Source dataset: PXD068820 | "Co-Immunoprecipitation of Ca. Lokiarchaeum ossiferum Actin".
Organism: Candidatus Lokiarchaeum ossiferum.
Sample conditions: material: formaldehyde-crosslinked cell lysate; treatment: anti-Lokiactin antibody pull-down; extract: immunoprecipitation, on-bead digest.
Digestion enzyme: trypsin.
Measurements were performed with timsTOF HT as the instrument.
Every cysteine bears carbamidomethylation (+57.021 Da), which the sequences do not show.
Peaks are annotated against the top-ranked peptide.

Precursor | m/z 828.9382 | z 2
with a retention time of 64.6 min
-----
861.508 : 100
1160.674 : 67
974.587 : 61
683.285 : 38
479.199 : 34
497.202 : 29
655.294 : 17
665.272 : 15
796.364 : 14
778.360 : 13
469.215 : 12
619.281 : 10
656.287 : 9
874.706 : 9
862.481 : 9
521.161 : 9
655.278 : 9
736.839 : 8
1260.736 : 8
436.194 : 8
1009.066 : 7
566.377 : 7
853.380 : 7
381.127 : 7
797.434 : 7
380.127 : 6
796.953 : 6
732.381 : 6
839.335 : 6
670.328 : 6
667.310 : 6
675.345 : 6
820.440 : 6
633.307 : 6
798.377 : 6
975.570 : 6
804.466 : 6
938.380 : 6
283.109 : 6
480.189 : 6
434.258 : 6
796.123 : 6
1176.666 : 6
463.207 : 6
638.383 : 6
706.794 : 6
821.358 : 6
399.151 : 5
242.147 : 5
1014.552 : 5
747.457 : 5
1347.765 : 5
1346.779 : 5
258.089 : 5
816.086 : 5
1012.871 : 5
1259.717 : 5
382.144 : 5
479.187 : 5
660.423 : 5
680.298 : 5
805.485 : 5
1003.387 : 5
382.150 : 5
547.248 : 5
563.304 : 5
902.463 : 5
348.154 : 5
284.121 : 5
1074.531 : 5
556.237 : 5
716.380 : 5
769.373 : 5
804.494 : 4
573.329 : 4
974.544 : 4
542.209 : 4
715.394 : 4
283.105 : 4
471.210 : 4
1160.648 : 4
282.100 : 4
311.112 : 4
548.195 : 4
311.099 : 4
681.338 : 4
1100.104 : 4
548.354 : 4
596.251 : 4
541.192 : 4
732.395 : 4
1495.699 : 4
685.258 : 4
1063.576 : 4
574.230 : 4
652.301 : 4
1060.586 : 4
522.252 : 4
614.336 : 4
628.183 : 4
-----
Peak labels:
y4	434.258
y6 +IL	660.423
y7 +S	747.457
y8 +G	804.494
y9 +G	861.508
y10 +I	974.587
y11 +W	1160.674
y12 +V	1259.717
y13 +S	1346.779
b2 +M(ox)Y	311.112
b4 +SV	497.202
b5 +W	683.285
b6 +I	796.364
b7 +G	853.380
b3-H2O	380.127
b4-H2O	479.199
b5-CH4SO	619.281
b5-H2O	665.272
b6-H2O	778.360
a2	283.109
parent-NH3^2+	820.440
Top hit: M(ox)YSVWIGGSILSSLK
Certainty: 0.99
Could also be: n/a
Modified residues: oxidation on M1 | Chemical formula: C76H121N17O22S | Monoisotopic mass: 1655.8593 Da | Explained intensity: 50% | Organism: Candidatus Lokiarchaeum